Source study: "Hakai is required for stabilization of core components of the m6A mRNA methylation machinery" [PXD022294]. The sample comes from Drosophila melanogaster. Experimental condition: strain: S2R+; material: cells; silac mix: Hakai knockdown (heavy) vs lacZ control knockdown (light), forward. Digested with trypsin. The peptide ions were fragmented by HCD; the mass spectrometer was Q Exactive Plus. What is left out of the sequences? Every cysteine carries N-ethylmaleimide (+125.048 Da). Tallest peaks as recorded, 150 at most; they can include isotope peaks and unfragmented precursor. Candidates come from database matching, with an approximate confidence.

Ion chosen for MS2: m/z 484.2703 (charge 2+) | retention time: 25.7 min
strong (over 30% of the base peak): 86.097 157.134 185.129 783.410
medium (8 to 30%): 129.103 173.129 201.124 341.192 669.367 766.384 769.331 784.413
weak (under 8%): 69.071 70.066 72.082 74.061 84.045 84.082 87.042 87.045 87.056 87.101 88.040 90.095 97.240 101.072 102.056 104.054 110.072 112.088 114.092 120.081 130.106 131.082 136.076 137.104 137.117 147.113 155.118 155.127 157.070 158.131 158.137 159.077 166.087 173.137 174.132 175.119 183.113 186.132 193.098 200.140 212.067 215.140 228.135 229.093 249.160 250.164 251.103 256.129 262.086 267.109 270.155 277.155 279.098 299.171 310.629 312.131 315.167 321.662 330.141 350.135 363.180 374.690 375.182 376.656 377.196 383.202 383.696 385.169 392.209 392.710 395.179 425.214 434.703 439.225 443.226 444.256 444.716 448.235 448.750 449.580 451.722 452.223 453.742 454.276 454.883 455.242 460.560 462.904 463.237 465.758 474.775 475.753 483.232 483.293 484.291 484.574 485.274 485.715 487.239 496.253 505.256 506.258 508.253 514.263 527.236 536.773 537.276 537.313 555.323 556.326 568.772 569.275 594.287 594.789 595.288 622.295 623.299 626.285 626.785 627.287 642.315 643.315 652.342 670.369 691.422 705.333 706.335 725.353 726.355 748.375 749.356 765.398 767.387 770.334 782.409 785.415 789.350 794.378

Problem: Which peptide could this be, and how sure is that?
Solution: AINNTIADK[+8.0142]
Assignment confidence: very high

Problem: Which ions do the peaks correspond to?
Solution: {"155.127": "y(1)", "270.155": "y(2)", "341.192": "y(3)", "454.276": "y(4)", "555.323": "y(5)", "669.367": "y(6)", "783.410": "y(7)", "392.209": "y(7)^2", "448.750": "y(8)^2", "185.129": "b(2)", "299.171": "b(3)", "514.263": "b(5)", "137.117": "y(1)-H2O", "537.313": "y(5)-H2O", "652.342": "y(6)-NH3", "765.398": "y(7)-H2O", "766.384": "y(7)-NH3", "383.202": "y(7)-H2O^2", "383.696": "y(7)-NH3^2", "496.253": "b(5)-H2O", "157.134": "a(2)", "475.753": "parent-NH3^2", "200.140": "internal IN-CO", "215.140": "internal TI", "228.135": "internal IN", "229.093": "internal NN", "312.131": "internal NNT-H2O", "330.141": "internal NNT", "443.226": "internal INNT", "74.061": "immonium T", "86.097": "immonium L/I", "87.056": "immonium N", "88.040": "immonium D", "158.137": "a(2) 13C", "186.132": "b(2) 13C", "392.710": "y(7)^2 13C", "556.326": "y(5) 13C", "670.369": "y(6) 13C", "767.387": "y(7)-NH3 13C", "784.413": "y(7) 13C", "785.415": "y(7) 13C2"}

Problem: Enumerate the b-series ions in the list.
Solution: b2, b3 and b5.

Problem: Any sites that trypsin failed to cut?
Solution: Missed sites: 0.